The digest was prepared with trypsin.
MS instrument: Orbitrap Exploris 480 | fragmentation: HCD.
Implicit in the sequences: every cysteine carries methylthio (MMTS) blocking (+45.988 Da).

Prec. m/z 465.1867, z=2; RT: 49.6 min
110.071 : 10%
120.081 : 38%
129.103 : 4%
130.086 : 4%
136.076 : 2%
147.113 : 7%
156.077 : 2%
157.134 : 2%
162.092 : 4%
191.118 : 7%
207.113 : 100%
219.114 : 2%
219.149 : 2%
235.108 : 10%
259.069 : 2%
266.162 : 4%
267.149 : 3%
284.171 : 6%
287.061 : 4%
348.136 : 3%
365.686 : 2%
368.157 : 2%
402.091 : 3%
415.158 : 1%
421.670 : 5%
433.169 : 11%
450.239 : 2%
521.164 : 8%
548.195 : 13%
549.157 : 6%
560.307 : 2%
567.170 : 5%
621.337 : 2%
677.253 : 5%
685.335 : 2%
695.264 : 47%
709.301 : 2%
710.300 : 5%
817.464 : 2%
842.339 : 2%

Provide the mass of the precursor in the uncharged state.
928.359 Da, which is the difference m/z − 1.00728 multiplied by 2.

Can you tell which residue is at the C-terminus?
Lysine, i.e. K.

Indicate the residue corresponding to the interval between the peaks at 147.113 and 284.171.
Delta = 137.058; match: histidine (H) (residue mass 137.059).

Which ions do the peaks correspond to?
y1 +K at 147.11, y2 +H at 284.17, y3 +C at 433.17, y4 +D at 548.20, y5 +F at 695.26, y5(2+) at 348.14, y6 +F at 842.34, y6(2+) at 421.67, b2 +SF at 235.11, y1-H2O at 129.10, y1-NH3 at 130.09, y2-H2O at 266.16, y2-NH3 at 267.15, y3-H2O at 415.16, y5-H2O at 677.25, a2 at 207.11, int. CH-CO at 259.07, int. CH at 287.06, int. DCH at 402.09, int. FDCH at 549.16, imm H at 110.07, imm F at 120.08

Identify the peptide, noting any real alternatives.
SFFDCHK
Certainty: 99%

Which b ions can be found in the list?
b2.

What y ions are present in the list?
y1, y2, y3, y4, y5 and y6.

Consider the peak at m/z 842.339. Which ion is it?
m/z 842.339 represents y6, namely the last 6 residues (FFDCHK), charge 1+.